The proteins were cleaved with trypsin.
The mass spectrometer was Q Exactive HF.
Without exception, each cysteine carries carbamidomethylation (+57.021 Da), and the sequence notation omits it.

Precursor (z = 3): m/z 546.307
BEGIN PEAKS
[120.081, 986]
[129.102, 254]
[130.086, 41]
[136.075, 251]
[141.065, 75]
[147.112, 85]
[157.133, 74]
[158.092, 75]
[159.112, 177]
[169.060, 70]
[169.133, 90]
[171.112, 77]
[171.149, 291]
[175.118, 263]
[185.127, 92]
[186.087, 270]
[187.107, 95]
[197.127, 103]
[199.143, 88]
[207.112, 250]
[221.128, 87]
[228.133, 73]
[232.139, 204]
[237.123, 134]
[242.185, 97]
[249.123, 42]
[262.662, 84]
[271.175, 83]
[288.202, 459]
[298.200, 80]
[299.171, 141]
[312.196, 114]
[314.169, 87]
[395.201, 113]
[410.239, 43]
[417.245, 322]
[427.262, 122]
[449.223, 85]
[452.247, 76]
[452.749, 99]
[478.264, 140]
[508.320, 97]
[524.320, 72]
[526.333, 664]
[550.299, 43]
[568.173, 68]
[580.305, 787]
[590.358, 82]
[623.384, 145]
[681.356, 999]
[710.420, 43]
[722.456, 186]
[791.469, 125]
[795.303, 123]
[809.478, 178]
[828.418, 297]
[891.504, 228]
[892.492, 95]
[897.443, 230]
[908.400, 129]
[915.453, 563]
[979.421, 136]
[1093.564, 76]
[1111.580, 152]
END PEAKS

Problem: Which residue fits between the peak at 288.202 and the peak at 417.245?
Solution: It works out to 129.043, which fits glutamate (E) (residue mass 129.043).

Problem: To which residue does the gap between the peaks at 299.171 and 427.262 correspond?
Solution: Peak-to-peak difference 128.091; matches lysine (K), residue mass 128.095.

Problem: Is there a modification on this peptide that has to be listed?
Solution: No, nothing to report.

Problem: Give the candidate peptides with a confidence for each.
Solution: ANLKVPVSFTYELR
Confidence: very strong

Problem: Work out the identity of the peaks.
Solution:
ion	m/z
immonium F	120.081
immonium Y	136.075
a2	158.092
internal VS-CO	159.112
b2-NH3	169.060
internal VP-CO	169.133
y1	175.118
b2	186.087
internal VS	187.107
internal VP	197.127
internal FT-CO	221.128
internal NL	228.133
internal LK	242.185
internal FT	249.123
a3	271.175
y2	288.202
b3	299.171
b6²⁺	312.196
b4-NH3	410.239
y3	417.245
b4	427.262
y7-H2O²⁺	449.223
b5-H2O	508.320
b5	526.333
y4	580.305
b6	623.384
y5	681.356
b7	722.456
b8-H2O	791.469
b8	809.478
y6	828.418
y7-H2O	897.443
y7	915.453
y9-H2O	1093.564
y9	1111.580

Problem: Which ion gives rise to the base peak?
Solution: The peak at m/z 681.356 is the ion y5, which here means the last 5 residues (TYELR), charge 1+.

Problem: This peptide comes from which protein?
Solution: Zinc carboxypeptidase A 1 (100123215, A0A7M7IRB7), residues 360 to 373.

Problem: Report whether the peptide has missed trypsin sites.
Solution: Count: 1. Location: after K4.